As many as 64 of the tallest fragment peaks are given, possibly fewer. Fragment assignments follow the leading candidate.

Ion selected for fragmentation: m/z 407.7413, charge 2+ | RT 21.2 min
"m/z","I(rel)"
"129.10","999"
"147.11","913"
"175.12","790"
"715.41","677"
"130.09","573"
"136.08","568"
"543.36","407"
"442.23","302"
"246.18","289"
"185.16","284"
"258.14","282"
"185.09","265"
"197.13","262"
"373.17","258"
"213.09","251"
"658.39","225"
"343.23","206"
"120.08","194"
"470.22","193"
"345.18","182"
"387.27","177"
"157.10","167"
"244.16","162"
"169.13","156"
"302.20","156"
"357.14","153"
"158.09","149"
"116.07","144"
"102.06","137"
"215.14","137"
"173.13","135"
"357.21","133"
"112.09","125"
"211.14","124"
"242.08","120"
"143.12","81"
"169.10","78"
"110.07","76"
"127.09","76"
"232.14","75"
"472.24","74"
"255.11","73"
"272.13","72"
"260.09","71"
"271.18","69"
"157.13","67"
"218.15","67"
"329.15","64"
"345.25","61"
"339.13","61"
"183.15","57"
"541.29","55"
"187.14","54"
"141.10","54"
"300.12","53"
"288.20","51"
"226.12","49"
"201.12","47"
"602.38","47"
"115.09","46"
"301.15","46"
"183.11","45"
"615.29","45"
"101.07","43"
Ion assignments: a2 = 129.10 | y1 = 175.12 | y7 = 715.41 | y5 = 543.36 | y6 = 658.39 | y3 = 387.27 | b2 = 157.10 | y1-NH3 = 158.09 | Imm-R-NH3 = 112.09 | y2-NH3 = 271.18 | b4 = 329.15 | y2 = 288.20 | a4 = 301.15
Shortlist:
#1 VGDGVVIR (confidence 99%)
Modifications: none
Molecular formula: C35H63N11O11
Monoisotopic mass: 813.4709 Da
Precursor error: -3.4 ppm
Matched intensity: 33%
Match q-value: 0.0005
Measured neutral mass: 813.468 Da
Stretches of unproven order: none

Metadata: Sample source (organism): Phaeodactylum tricornutum. The sample: strain: Pt1 CCMP2561; material: cells; time: 7 days. Proteins were cut into peptides with trypsin. Run on Q Exactive HF, fragmented with HCD.